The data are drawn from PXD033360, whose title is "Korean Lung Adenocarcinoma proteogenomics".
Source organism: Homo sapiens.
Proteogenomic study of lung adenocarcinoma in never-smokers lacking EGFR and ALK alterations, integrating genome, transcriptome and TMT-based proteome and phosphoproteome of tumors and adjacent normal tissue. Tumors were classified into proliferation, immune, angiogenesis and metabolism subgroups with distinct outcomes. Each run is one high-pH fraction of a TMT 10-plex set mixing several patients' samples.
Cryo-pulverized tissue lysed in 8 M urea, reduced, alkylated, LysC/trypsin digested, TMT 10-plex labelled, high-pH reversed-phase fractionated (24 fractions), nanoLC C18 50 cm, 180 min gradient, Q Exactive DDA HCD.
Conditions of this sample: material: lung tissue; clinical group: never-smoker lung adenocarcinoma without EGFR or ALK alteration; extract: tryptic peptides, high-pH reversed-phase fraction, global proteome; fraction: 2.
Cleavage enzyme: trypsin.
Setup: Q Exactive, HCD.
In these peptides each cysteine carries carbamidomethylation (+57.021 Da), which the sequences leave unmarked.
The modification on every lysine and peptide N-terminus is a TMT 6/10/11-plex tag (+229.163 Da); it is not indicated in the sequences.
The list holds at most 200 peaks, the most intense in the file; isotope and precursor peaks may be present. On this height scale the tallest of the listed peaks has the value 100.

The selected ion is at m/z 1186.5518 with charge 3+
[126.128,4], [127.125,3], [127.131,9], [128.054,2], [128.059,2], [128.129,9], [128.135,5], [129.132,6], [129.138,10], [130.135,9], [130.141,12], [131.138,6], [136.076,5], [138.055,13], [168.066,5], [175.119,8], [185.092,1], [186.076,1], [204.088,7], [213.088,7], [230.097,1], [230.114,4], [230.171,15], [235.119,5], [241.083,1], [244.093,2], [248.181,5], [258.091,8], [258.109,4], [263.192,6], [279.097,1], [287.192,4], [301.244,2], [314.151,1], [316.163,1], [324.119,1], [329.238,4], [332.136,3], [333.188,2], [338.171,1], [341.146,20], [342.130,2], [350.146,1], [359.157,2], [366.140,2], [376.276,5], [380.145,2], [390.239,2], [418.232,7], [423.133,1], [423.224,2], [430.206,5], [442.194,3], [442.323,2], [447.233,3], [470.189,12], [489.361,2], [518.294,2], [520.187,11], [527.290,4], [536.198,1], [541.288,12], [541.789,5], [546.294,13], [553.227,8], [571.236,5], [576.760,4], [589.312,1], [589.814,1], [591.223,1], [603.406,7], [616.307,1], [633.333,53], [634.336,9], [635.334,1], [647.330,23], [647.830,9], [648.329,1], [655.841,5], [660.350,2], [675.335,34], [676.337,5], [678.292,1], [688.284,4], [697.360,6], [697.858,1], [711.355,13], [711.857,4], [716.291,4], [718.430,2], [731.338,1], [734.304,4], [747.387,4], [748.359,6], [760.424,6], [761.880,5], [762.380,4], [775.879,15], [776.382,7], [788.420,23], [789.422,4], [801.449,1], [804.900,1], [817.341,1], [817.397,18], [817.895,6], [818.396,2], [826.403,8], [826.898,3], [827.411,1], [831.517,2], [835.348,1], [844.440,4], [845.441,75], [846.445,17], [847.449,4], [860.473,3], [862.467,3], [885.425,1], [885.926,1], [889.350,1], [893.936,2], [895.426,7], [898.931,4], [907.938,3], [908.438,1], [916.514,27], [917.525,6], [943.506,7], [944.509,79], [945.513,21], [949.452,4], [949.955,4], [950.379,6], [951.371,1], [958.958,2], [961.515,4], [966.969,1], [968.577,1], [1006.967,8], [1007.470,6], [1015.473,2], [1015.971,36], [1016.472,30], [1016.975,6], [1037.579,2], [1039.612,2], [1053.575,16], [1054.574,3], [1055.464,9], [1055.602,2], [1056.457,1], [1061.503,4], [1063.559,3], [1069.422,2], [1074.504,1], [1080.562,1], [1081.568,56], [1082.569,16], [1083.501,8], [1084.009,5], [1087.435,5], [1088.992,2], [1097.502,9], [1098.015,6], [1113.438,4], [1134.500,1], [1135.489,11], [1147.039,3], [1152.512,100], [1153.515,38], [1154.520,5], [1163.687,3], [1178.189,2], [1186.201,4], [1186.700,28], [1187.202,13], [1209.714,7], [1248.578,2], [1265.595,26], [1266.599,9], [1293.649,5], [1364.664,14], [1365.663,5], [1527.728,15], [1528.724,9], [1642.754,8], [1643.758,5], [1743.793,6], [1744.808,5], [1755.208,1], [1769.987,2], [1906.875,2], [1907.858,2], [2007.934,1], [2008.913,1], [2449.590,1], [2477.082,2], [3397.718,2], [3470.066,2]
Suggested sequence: GMQELGVHPDQETYTDYVIPCFDSVNSAR
Probability correct: 99%
Modified residues: only the fixed ones | Calculated monoisotopic mass: 3556.6442 Da | Mass error: -3.0 ppm | Bond coverage: 25 of 28 | From protein: Leucine-rich PPR motif-containing protein, mitochondrial (LRPPRC, P42704) | Position in protein: 464-492 | Organism: Homo sapiens | Residues whose order the peaks leave open: P9-D10, S24-V25, S27-A28
Ion assignments: reporter at 126.13, reporter at 127.13, reporter at 127.13, reporter at 128.13, reporter at 128.14, reporter at 129.13, reporter at 129.14, reporter at 130.14, reporter at 130.14, reporter at 131.14, imm. Y at 136.08, y1 at 175.12, internal PD-CO at 185.09, internal PD at 213.09, internal PC-CO at 230.10, internal QE-CO at 230.11, whole tag at 230.17, internal HP at 235.12, internal DQ at 244.09, internal PC at 258.09, internal QE at 258.11, internal DY at 279.10, b1 at 287.19, y3-NH3 at 316.16, y3 at 333.19, internal PDQ at 341.15, internal HPD at 350.15, internal QET at 359.16, internal YTD at 380.15, a2 at 390.24, b2 at 418.23, internal CFD at 423.13, y4-NH3 at 430.21, y4 at 447.23, internal PDQE at 470.19, a3 at 518.29, internal PCFD at 520.19, b8²⁺ at 541.29, b8²⁺+i at 541.79, b3 at 546.29, internal PDQET at 571.24, y10²⁺ at 576.76, y6-NH3 at 616.31, y6 at 633.33, y6+i at 634.34, y6+2i at 635.33, b10²⁺ at 647.33, b10²⁺+i at 647.83, b10²⁺+2i at 648.33, b4 at 675.34, b4+i at 676.34, b11²⁺ at 711.36, b11²⁺+i at 711.86, y7-NH3 at 731.34, internal PDQETY at 734.30, y7 at 748.36, a5 at 760.42, b12²⁺ at 775.88, b12²⁺+i at 776.38, b5 at 788.42, b5+i at 789.42, b13-H2O²⁺ at 817.40, b13-H2O²⁺+i at 817.90, b13-H2O²⁺+2i at 818.40, b13²⁺ at 826.40, b13²⁺+i at 826.90, b6 at 845.44, b6+i at 846.45, b6+2i at 847.45, y8 at 895.43, b14-H2O²⁺ at 898.93, b14²⁺ at 907.94, b14²⁺+i at 908.44, a7 at 916.51, a7+i at 917.53, b7 at 944.51, b7+i at 945.51, b15-H2O²⁺ at 949.45, b15-H2O²⁺+i at 949.96, b16-H2O²⁺ at 1006.97, b16-H2O²⁺+i at 1007.47, b16²⁺ at 1015.97, b16²⁺+i at 1016.47, b16²⁺+2i at 1016.98, a8 at 1053.58, a8+i at 1054.57, y9 at 1055.46, b8-H2O at 1063.56, b8 at 1081.57, b8+i at 1082.57, b17-NH3²⁺ at 1088.99, b17²⁺ at 1097.50, y10-H2O at 1134.50, y10-NH3 at 1135.49, b18²⁺ at 1147.04, y10 at 1152.51, y10+i at 1153.52, y10+2i at 1154.52, y11-NH3 at 1248.58, y11 at 1265.60, y11+i at 1266.60, b10 at 1293.65, y12 at 1364.66, y12+i at 1365.66, y13 at 1527.73, y13+i at 1528.72, y14 at 1642.75, y14+i at 1643.76, y15 at 1743.79, y15+i at 1744.81, y16 at 1906.88, y21 at 2477.08